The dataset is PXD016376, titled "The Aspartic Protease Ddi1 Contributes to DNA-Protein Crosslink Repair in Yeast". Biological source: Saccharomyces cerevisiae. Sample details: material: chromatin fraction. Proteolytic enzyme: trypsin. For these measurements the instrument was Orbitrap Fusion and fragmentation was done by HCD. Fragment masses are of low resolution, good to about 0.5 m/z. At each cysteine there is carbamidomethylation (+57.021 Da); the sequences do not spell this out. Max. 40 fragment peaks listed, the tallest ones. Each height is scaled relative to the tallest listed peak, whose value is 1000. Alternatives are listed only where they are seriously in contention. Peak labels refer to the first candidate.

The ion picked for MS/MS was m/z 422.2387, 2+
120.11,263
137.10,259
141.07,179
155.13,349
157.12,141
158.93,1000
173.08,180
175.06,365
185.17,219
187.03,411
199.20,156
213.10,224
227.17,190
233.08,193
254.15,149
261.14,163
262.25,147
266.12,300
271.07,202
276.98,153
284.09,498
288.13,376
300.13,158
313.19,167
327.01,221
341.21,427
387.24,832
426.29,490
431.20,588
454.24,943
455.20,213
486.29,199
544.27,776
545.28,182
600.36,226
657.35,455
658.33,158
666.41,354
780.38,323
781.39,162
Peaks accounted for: 155.13 y1 +K[Label:13C(6)15N(2)], 284.09 y2 +E, 431.20 y3 +F, 544.27 y4 +L, 657.35 y5 +I, 187.03 b2 +DA, 300.13 b3 +I, 137.10 y1-H2O, 158.93 a2, 120.11 imm(F), 545.28 y4 isotope, 658.33 y5 isotope
First choice: DAILFEK[Label:13C(6)15N(2)], probability 0.99
PTMs: a heavy SILAC label on K7; Elemental formula: C33[13C]6H62N6[15N]2O12; Calculated mass: 842.4629 Da; Share of listed intensity explained: 39%; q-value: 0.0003; From protein: Glutamate--cysteine ligase (GSH1, P32477); Position in protein: 524-530; Order not shown by the fragments: D1-A2